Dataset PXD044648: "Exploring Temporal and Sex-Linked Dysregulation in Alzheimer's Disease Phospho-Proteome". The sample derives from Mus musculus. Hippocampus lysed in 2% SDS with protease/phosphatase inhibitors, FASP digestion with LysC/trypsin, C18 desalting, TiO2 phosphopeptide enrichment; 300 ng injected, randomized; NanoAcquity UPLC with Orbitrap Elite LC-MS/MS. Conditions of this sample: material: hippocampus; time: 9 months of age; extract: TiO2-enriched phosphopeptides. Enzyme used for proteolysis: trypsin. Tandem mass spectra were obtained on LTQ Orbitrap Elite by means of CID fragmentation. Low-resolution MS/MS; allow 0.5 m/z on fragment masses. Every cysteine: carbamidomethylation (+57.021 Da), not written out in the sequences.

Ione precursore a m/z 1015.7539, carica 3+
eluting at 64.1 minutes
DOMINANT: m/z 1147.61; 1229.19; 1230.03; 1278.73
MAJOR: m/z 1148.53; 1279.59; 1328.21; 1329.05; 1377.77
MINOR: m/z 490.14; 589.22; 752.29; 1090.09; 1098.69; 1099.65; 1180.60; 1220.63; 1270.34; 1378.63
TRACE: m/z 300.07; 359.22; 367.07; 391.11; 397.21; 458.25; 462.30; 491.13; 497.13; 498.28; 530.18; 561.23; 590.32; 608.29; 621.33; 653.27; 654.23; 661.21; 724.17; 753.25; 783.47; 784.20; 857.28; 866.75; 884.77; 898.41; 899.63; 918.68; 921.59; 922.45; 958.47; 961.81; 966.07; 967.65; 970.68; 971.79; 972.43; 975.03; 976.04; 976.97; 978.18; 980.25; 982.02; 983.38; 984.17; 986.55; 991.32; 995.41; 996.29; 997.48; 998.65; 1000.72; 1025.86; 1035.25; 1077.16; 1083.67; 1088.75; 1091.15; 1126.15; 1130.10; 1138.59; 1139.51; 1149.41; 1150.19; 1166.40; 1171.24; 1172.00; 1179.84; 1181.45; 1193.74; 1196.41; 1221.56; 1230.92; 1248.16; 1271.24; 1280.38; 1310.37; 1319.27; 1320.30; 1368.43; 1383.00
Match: MCVVVYPQEGNS(ph)GAEETTDDLEEQHK
Confidence in the match: favoured, 80%
Runners-up: MCVVVYPQEGNSGAEET(ph)TDDLEEQHK, outside chance, 5%
Positional isomers that this scan does not fully resolve.
Protein: Large neutral amino acids transporter small subunit 2 (Slc7a8, Q9QXW9) | Protein positions: 489-514 | Measured neutral mass: 3044.240 Da
Annotated peaks (first sequence):
ion	m/z
b3	391.11
b4	490.14
b5	589.22
b5 13C	590.32
y5-NH3	653.27
y5-NH3 13C	654.23
b6	752.29
b6 13C	753.25
b16-H3PO4++	866.75
y7	898.41
y20-H3PO4++ or y19++	1098.69
y20++	1147.61
y21++	1229.19
y22++	1278.73
y23++	1328.21
y24++	1377.77